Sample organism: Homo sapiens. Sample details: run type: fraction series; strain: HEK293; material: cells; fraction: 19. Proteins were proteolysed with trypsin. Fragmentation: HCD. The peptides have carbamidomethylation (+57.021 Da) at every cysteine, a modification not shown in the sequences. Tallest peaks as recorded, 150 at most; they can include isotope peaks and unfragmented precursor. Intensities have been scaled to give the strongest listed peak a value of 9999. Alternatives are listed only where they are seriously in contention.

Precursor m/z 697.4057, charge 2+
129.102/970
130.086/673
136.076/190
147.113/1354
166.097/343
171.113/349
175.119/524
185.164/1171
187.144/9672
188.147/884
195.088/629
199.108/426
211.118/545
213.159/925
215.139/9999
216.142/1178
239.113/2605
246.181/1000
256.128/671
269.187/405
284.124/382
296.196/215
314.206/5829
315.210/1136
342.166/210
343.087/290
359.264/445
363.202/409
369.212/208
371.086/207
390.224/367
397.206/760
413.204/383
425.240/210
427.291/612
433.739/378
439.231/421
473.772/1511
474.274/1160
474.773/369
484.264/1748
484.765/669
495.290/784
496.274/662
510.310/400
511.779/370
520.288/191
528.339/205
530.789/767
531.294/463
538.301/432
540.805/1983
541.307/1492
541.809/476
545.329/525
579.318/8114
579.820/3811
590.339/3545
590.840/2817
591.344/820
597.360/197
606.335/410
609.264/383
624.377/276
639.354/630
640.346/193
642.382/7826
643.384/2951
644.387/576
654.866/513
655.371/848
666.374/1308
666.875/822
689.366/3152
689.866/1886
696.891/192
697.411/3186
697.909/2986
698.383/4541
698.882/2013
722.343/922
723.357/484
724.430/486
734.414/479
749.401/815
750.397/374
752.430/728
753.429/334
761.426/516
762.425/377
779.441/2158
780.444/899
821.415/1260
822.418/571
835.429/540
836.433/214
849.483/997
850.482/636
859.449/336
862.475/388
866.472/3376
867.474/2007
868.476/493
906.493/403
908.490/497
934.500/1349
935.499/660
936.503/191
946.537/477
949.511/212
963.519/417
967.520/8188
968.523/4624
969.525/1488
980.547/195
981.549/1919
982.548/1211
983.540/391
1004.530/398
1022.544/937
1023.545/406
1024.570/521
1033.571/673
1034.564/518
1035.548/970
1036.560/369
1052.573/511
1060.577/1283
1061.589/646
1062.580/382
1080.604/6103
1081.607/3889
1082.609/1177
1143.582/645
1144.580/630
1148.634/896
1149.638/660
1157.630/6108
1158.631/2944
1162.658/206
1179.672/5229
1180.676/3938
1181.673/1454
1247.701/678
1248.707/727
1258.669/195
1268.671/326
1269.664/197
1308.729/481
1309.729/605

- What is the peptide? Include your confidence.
  TIVITSHPGQ(+0.98)IVK, probability 0.99

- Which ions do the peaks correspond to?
  129.102: y1-H2O, 130.086: y1-NH3, 147.113: y1, 185.164: int. IV-CO, 187.144: a2, 188.147: a2+i, 213.159: int. IV, 215.139: b2, 216.142: b2+i, 246.181: y2, 284.124: int. PGQ(+0.98), 296.196: b3-H2O, 314.206: b3, 315.210: b3+i, 359.264: y3, 390.224: y7²⁺, 397.206: int. PGQ(+0.98)I, 425.240: b8²⁺, 427.291: b4, 433.739: y8²⁺, 439.231: int. ITSH, 484.264: y9²⁺, 484.765: y9²⁺+i, 496.274: int. PGQ(+0.98)IV, 528.339: b5, 540.805: y10²⁺, 541.307: y10²⁺+i, 541.809: y10²⁺+2i, 545.329: y5, 590.339: y11²⁺, 590.840: y11²⁺+i, 591.344: y11²⁺+2i, 597.360: b6-H2O, 642.382: y6, 643.384: y6+i, 644.387: y6+2i, 724.430: a7, 734.414: b7-H2O, 752.430: b7, 753.429: b7+i, 779.441: y7, 780.444: y7+i, 849.483: b8, 850.482: b8+i, 866.472: y8, 867.474: y8+i, 868.476: y8+2i, 949.511: y9-H2O, 967.520: y9, 968.523: y9+i, 969.525: y9+2i, 1035.548: b10, 1036.560: b10+i, 1080.604: y10, 1081.607: y10+i, 1082.609: y10+2i, 1148.634: b11, 1149.638: b11+i, 1179.672: y11, 1180.676: y11+i, 1181.673: y11+2i, 1247.701: b12, 1248.707: b12+i